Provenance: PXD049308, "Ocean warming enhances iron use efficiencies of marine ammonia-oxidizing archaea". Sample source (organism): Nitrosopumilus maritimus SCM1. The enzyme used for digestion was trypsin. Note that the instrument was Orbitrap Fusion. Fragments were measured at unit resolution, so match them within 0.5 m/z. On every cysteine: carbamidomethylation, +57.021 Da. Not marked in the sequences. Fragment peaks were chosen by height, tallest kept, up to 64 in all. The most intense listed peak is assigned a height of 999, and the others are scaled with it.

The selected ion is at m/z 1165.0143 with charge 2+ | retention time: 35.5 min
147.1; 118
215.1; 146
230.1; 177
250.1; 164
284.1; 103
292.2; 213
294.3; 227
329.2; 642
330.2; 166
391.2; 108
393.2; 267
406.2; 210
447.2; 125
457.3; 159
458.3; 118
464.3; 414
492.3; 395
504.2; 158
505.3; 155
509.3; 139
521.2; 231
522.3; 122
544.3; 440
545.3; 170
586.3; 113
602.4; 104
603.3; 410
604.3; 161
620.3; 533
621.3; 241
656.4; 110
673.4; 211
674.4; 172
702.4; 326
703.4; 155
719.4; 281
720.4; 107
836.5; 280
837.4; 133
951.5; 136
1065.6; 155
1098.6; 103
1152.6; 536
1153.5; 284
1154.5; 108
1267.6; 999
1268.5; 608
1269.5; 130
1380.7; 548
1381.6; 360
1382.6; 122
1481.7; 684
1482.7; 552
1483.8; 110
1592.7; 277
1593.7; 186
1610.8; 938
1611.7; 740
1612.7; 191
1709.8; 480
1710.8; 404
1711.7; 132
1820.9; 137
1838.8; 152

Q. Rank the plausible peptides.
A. {"VDNYQVETLDSNDYESYFK": "very strong"}

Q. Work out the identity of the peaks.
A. y1 (147.1) | b2 (215.1) | y2 (294.3) | b3 (329.2) | y3 (457.3) | a4 (464.3) | b4 (492.3) | y4 (544.3) | y4 13C (545.3) | b5-H2O (602.4) | b5-NH3 (603.3) | b5-NH3 13C (604.3) | b5 (620.3) | b5 13C (621.3) | y5-NH3 (656.4) | y5 (673.4) | b6-NH3 (702.4) | b6-NH3 13C (703.4) | b6 (719.4) | b6 13C (720.4) | y6 (836.5) | y6 13C (837.4) | y7 (951.5) | y8 (1065.6) | y9 (1152.6) | y9 13C (1153.5) | y10 (1267.6) | y10 13C (1268.5) | y11 (1380.7) | y11 13C (1381.6) | y12 (1481.7) | y12 13C (1482.7) | y13-H2O (1592.7) | y13 (1610.8) | y13 13C (1611.7) | y14 (1709.8) | y14 13C (1710.8) | y15-NH3 (1820.9)

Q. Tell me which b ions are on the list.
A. b2, b3, b4, b5 and b6.

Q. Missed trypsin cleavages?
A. No.

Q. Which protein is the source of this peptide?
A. Uncharacterized protein (Nmar_0478, A9A188), residues 135 to 153.